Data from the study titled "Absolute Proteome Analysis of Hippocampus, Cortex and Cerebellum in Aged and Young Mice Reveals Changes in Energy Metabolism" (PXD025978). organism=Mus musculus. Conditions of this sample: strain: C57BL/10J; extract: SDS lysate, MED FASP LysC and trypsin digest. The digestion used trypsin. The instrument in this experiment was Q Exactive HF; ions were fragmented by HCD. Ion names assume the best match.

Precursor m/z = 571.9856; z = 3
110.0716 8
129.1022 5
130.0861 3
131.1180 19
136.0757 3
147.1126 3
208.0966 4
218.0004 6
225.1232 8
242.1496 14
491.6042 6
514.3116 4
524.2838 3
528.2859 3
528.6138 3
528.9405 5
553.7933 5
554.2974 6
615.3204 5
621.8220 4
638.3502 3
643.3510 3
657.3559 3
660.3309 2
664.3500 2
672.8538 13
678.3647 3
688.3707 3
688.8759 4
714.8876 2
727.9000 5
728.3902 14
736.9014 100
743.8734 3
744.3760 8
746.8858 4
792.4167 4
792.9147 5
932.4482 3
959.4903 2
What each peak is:
y1 147.11
y4 514.31
y5 643.35
y11^2 688.37
y12^2 736.90
y12^3 491.60
b2 242.15
y1-18 129.10
y1-17 130.09
y12-18^2 727.90
y12-17^2 728.39
y13-17^2 792.42
b2-17 225.12
Y immonium 136.08
y11^2 M+1 688.88
y13-17^2 M+1 792.91
Peptide call: LQPTVRNYVENRPK (0.90)
Modified residues: none | Chemical formula: C75H124N24O22 | Theoretical neutral mass: 1712.9322 Da | Matched intensity: 60% | Bond coverage: 5 of 13 | Observed mass: 1712.935 Da | Residues whose order the peaks leave open: L1-Q2, T4-V9, N11-P13